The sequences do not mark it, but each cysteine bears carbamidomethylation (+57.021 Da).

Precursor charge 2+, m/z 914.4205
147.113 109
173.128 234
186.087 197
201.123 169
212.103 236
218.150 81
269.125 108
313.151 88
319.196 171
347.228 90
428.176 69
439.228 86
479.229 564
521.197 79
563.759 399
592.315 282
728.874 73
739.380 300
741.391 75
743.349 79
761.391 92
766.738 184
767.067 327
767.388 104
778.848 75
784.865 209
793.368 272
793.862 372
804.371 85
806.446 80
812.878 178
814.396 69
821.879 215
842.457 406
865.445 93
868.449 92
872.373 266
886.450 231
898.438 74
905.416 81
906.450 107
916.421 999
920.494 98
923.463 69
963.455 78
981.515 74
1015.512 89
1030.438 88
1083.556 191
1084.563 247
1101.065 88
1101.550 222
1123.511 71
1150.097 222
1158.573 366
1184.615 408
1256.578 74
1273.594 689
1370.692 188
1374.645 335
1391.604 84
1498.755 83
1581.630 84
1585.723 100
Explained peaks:
- 147.113: y1
- 218.150: y2
- 319.196: y3
- 479.229: y4
- 592.315: y5
- 739.380: y6
- 886.450: y7
- 1101.550: y9
- 1158.573: y10
- 1273.594: y11
- 1374.645: y12
- 1585.723: y14
- 793.368: y14(2+)
- 821.879: y15(2+)
- 186.087: b2
- 201.123: y2-17
- 868.449: y7-18
- 1256.578: y11-17
- 784.865: y14-17(2+)
- 812.878: y15-18(2+)
- 905.416: precursor-18(2+)
- 212.103: int(PN)
- 269.125: int(GPN)
- 313.151: int(PNT)
- 428.176: int(PNTN[Deamidated])
Suggested sequence: NAGPNTN[Deamidated]GSQFFICTAK
Confidence in the match: 0.99
Mods: deamidation on N7 | Chemical formula: C78H118N22O27S | Calculated monoisotopic mass: 1826.8257 Da | Precursor error: +0.4 ppm | Explained intensity: 45% | Cleavages seen: 13 of 16 | Observed mass: 1826.826 Da

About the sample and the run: Species of origin: Homo sapiens. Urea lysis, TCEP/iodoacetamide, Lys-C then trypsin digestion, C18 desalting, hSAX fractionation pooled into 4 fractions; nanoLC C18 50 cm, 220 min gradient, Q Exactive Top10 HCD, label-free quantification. Sample details: strain: NB4; material: cells; medium: RPMI-1640; method: label-free nanoLC-MS/MS, Q Exactive, Top10 HCD. Peptide fragmentation: HCD.